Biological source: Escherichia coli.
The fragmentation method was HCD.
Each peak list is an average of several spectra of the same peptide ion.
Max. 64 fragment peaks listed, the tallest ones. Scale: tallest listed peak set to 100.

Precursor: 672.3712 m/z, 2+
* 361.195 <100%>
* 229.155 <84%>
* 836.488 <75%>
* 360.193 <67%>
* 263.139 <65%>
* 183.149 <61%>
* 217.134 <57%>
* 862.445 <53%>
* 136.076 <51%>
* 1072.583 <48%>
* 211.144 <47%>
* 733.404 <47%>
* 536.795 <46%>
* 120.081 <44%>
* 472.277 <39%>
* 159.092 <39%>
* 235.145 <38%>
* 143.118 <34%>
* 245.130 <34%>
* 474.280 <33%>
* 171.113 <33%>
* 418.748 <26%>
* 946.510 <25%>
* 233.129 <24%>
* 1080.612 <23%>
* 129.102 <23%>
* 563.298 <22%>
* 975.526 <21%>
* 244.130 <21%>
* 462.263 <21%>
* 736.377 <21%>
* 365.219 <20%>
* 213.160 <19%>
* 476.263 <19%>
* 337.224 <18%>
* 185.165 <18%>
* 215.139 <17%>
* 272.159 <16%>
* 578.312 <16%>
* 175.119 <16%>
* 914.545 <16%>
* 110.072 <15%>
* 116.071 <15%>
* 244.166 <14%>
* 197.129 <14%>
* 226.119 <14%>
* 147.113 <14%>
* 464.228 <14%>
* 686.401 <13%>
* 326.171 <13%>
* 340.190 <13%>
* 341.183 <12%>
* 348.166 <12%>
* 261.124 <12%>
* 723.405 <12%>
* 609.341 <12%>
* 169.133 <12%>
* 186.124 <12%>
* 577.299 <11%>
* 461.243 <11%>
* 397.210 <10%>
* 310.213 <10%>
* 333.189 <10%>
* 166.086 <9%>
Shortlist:
* GLTPLEGLVMGTR | confident, 99%
Molecular formula: C58H102N16O18S
Theoretical neutral mass: 1342.7279 Da
Explained intensity: 23%
Source protein: Acetate kinase (ackA, P0A6A3)
Location: 231-243
Organism: Escherichia coli
Stretches of unproven order: G1-L2, G7-L8, G11-T12
Peak labels: 143.118 is a2 | 171.113 is b2 | 175.119 is y1 | 244.166 is a3 | 272.159 is b3 | 333.189 is y3 | 340.190 is internal PLE | 397.210 is internal PLEG | 464.228 is y4 | 536.795 is y10^2 | 563.298 is y5 | 578.312 is y11-18^2 | 733.404 is y7 | 862.445 is y8 | 975.526 is y9 | 1072.583 is y10